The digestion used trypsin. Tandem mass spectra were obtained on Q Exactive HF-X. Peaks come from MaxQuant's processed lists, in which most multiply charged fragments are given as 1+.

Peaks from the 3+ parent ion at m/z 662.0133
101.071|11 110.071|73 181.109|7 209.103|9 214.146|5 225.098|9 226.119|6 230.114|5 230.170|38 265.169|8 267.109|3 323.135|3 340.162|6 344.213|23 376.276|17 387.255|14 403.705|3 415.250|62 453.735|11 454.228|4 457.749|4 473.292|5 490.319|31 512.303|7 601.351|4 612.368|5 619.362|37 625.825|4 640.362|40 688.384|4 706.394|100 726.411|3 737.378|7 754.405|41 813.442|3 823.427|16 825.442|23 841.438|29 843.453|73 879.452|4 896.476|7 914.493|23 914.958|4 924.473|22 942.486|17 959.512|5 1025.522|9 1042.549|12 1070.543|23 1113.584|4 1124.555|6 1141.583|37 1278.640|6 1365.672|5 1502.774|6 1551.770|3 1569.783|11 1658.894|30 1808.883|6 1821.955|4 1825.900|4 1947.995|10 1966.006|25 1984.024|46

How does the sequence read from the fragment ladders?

The precursor has m/z 662.0133 and charge 3+, which gives a neutral mass of 1983.018 Da.

Here is the y series, read from the C-terminus and starting from water plus a proton (19.018):
y1 376.276: +357.258 = K(+229.16)
y2 490.319: +114.043 = N
y3 619.362: +129.043 = E
y4 706.394: +87.032 = S
y5 843.453: +137.059 = H
y6 914.493: +71.040 = A
y7 1042.549: +128.056 = Q
y(n) 1569.783: +527.234 = a gap of unknown composition
The whole peptide (MH+) lies 414.24 above the last y ion, matching possibly A + N, or G + Q, after taking off the terminal +229.16

b ladder, starting at 1.007 for a proton, read from the N-terminus:
b1 344.213: +343.206 = N with the terminal +229.16
b2 415.250: +71.037 = A
b3 512.303: +97.053 = P
b4 640.362: +128.059 = Q
b5 754.405: +114.043 = N
b6 841.438: +87.033 = S
b7 942.486: +101.048 = T
b8 1070.543: +128.057 = Q
b9 1141.583: +71.040 = A
b10 1278.640: +137.057 = H
b11 1365.672: +87.032 = S
From: last b ion; to: whole peptide (MH+ - H2O); difference: 600.34 = a gap of unknown composition

Answer: the peptide is (tmt)-NAPQNSTQAHSENK(tmt), with calculated mass 1983.018 Da.

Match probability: 0.99
Peak identities:
* 101.07 = Imm-Q
* 110.07 = Imm-H
* 181.11 = AH-28 internal
* 209.10 = AH internal
* 225.10 = HS internal
* 226.12 = PQ internal
* 230.11 = TQ internal
* 230.17 = cleaved tag
* 340.16 = PQN internal
* 344.21 = b1
* 376.28 = y1
* 387.26 = a2
* 415.25 = b2
* 457.75 = y6^2
* 473.29 = y2-17
* 490.32 = y2
* 512.30 = b3
* 601.35 = y3-18
* 612.37 = a4
* 619.36 = y3
* 640.36 = b4
* 688.38 = y4-18
* 706.39 = y4
* 726.41 = a5
* 737.38 = b5-17
* 754.41 = b5
* 813.44 = a6
* 823.43 = b6-18
* 825.44 = y5-18
* 841.44 = b6
* 843.45 = y5
* 896.48 = y6-18
* 914.49 = y6
* 924.47 = b7-18
* 942.49 = b7
* 1025.52 = y7-17
* 1042.55 = y7
* 1070.54 = b8
* 1113.58 = a9
* 1124.56 = b9-17
* 1141.58 = b9
* 1278.64 = b10
* 1365.67 = b11
* 1551.77 = y12-18
* 1569.78 = y12
* 1984.02 = precursor